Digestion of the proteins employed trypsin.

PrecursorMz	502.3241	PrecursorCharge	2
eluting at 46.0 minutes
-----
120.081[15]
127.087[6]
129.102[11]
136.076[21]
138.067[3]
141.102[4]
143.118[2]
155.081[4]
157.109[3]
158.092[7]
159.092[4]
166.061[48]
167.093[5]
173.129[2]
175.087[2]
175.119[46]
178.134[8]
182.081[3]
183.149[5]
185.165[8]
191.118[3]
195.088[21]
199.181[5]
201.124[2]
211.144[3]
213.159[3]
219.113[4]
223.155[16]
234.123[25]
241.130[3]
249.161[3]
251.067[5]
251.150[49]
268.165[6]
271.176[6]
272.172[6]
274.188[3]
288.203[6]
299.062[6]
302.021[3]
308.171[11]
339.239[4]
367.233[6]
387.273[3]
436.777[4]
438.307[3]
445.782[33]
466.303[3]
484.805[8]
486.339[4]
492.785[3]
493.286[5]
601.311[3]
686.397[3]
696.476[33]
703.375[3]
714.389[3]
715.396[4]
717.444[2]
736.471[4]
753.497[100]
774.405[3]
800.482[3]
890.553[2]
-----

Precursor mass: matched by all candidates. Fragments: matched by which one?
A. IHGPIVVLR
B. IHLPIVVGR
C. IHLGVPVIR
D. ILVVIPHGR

A.

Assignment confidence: almost certain
What each peak is:
753.497  y7
251.150  b2
175.119  y1
696.476  y6
445.782  y8^2
195.088  HG internal
223.155  a2
308.171  b3
185.165  IV-CO internal
158.092  y1-NH3
127.087  GP-CO internal
271.176  y2-NH3
288.203  y2
367.233  GPIV internal
268.165  GPI internal
183.149  PI-CO internal
167.093  HG-CO internal
736.471  y7-NH3
486.339  y4
155.081  GP internal
213.159  IV internal
211.144  PI internal
387.273  y3
157.109  y1-H2O
890.553  y8